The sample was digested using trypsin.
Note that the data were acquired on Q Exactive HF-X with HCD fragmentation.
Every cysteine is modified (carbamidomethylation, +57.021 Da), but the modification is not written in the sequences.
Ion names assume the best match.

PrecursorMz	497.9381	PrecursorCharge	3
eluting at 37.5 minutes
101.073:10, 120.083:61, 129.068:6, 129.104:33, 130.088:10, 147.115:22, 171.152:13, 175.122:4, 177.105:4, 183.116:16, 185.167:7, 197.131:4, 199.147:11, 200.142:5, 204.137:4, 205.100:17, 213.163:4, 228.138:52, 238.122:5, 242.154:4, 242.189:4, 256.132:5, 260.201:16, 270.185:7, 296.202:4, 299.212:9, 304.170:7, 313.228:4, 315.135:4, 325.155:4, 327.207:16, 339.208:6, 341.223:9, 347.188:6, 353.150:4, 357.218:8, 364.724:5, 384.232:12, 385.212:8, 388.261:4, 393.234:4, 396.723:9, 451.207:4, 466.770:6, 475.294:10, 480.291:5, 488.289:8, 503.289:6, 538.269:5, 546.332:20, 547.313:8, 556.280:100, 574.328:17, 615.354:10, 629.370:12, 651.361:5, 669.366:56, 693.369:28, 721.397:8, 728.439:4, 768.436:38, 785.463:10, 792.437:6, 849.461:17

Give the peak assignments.
101.073 is immonium Q, 120.083 is immonium F, 129.104 is y1-H2O, 130.088 is y1-NH3, 147.115 is y1, 242.189 is b2, 260.201 is y2, 315.135 is ADQ internal, 339.208 is b3-H2O, 357.218 is b3, 388.261 is y3, 503.289 is y4, 574.328 is y5, 721.397 is y6, 849.461 is y7

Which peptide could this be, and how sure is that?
{"LKDTANQFADQLK": "99%"}

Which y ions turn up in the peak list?
y1, y2, y3, y4, y5, y6 and y7.

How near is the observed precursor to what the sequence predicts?
Theory gives m/z 497.9316; the error is then +13.1 ppm.